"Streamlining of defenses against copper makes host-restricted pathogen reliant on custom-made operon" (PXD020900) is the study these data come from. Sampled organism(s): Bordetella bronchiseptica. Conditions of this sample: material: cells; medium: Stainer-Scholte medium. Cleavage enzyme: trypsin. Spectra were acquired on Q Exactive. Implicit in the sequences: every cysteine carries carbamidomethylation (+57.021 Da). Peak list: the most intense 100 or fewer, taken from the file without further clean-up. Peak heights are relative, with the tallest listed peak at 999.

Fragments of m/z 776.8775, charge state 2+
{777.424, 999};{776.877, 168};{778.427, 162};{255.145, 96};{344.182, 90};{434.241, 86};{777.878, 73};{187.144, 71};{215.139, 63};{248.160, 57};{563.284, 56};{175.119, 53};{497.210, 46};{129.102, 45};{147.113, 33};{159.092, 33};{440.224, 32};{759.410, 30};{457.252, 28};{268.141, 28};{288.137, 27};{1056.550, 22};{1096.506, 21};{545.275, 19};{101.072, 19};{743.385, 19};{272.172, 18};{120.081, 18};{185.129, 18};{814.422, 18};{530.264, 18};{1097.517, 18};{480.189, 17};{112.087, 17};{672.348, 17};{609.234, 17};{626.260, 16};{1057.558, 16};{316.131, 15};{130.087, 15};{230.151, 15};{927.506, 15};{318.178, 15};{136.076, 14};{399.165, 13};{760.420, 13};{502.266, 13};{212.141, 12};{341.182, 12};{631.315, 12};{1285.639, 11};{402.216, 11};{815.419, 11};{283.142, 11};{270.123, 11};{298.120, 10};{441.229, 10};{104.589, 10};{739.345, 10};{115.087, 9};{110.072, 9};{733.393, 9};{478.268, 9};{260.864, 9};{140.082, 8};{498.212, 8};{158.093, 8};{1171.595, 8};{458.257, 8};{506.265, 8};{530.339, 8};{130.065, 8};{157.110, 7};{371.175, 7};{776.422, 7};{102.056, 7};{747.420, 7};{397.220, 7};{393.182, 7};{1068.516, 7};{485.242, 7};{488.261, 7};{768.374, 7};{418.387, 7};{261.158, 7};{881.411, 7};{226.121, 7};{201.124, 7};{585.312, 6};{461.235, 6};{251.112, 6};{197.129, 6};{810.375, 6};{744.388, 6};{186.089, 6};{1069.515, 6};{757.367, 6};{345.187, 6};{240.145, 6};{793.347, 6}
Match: [-17.0265]-QRNDELAASQPGQR, 99%
Mods: cyclisation to pyroglutamate on the N-terminus
Chemical formula: C62H101N23O24
Theoretical neutral mass: 1551.7390 Da
Precursor error: +0.9 ppm
Explained intensity: 24%
Neutral mass: 1551.740 Da
Fragment assignments: Imm-Q (101.07), Imm-E (102.06), Imm-R-17 (112.09), y1-18 (157.11), y1-17 (158.09), y1 (175.12), a2 (240.15), b2-17 (251.11), b2 (268.14), internal-QPG (283.14), y4-17 (440.22), y4-17 isotope (441.23), y4 (457.25), y4 isotope (458.26), b4-17 (480.19), b4 (497.21), b4 isotope (498.21), y5 (585.31), b5-17 (609.23), b5 (626.26), y6 (672.35), b6 (739.35), y7 (743.39), y7 isotope (744.39), precursor-17^2+ (768.37), precursor^2+ (776.88), b7-17 (793.35), b7 (810.38), y8 (814.42), y8 isotope (815.42), b8 (881.41), y9 (927.51), y10 (1056.55), y10 isotope (1057.56), a10 (1068.52), a10 isotope (1069.52), b10 (1096.51), b10 isotope (1097.52), y11 (1171.60), y12 (1285.64)